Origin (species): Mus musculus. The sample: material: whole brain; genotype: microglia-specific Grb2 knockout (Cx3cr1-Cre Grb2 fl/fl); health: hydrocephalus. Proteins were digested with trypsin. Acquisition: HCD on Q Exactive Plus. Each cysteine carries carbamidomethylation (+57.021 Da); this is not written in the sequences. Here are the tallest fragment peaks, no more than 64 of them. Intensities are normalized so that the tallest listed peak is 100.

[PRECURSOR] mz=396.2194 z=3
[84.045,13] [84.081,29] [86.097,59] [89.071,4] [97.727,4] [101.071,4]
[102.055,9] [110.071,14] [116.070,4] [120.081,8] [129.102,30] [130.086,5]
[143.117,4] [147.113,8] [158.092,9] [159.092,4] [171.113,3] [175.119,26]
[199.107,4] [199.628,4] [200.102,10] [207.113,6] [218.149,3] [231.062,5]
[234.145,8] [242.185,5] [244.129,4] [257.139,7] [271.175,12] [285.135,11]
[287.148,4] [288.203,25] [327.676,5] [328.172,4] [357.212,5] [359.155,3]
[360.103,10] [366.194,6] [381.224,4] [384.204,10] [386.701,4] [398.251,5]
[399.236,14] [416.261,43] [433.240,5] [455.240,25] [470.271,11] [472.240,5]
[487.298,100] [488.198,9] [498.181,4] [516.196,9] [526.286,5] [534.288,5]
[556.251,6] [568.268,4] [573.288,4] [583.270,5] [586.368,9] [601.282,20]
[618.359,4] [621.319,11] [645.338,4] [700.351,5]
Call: LKDDEVAQLR
Confidence: 98%
Modified residues: none
Monoisotopic mass: 1185.6354 Da
Share of listed intensity explained: 66%
Bonds covered: 8 of 9
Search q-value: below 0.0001
Species: Mus musculus
Measured neutral mass: 1185.636 Da
Order not shown by the fragments: L1-K2
Matched peaks: 175.119: y1 | 288.203: y2 | 416.261: y3 | 487.298: y4 | 586.368: y5 | 242.185: b2 | 357.212: b3 | 472.240: b4 | 601.282: b5 | 700.351: b6 | 158.092: y1-NH3 | 271.175: y2-NH3 | 398.251: y3-H2O | 399.236: y3-NH3 | 470.271: y4-NH3 | 583.270: b5-H2O | 573.288: a5 | 143.117: internal-VA-CO | 171.113: internal-VA | 200.102: internal-AQ | 231.062: internal-DD | 244.129: internal-KD | 359.155: internal-KDD | 360.103: internal-DDE | 488.198: internal-KDDE | 84.045: E-H2O immonium | 84.081: K-NH3 immonium | 86.097: L/I immonium | 101.071: Q immonium | 102.055: E immonium